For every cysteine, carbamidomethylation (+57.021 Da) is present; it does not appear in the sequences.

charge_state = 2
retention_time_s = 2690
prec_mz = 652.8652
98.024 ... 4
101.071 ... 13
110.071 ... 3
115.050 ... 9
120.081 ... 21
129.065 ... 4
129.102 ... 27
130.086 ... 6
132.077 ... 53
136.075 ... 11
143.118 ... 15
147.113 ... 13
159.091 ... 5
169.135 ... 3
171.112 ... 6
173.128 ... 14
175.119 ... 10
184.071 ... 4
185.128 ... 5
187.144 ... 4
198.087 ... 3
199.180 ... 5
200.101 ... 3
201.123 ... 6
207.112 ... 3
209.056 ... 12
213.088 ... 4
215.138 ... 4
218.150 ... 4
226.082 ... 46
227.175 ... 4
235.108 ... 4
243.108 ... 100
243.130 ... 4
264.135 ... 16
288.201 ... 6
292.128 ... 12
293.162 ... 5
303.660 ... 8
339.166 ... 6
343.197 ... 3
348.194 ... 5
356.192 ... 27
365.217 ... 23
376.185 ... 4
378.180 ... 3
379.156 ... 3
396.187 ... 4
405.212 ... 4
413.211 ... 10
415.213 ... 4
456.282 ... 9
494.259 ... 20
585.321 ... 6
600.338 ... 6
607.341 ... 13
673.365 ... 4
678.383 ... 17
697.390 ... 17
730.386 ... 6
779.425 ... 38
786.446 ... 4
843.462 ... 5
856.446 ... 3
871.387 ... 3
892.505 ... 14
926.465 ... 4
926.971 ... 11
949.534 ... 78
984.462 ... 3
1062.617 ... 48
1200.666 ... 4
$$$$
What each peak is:
  147.113 y1
  218.150 y2
  365.217 y3
  494.259 y4
  607.341 y5
  678.383 y6
  779.425 y7
  892.505 y8
  949.534 y9
  1062.617 y10
  243.108 b2
  356.192 b3
  413.211 b4
  129.102 y1-H2O
  130.086 y1-NH3
  201.123 y2-NH3
  348.194 y3-NH3
  226.082 b2-NH3
  339.166 b3-NH3
  396.187 b4-NH3
  143.118 int LG-CO
  171.112 int LG
  185.128 int AL
  187.144 int IT-CO
  215.138 int IT
  343.197 int GITA
  101.071 Imm-Q
  120.081 Imm-F
Candidate: NQLGITALEFAK
How sure: very strong, 99%
Modified residues: none; Error: +1.7 ppm; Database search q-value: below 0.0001; Measured neutral mass: 1303.716 Da

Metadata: Organism of origin: Burkholderia sp. H5.7(2011). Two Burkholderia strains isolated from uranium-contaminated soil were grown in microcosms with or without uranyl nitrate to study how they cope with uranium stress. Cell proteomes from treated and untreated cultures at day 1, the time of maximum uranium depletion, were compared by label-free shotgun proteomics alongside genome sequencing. Experimental condition: strain: SRS-46; genome: SAMN08567954; material: cells; treatment: untreated (no uranium); dose: 0 µM uranium; time: 1 day; medium: 4 M medium with 0.04% yeast extract. Peptides were generated by digestion with trypsin. MS used: Q Exactive.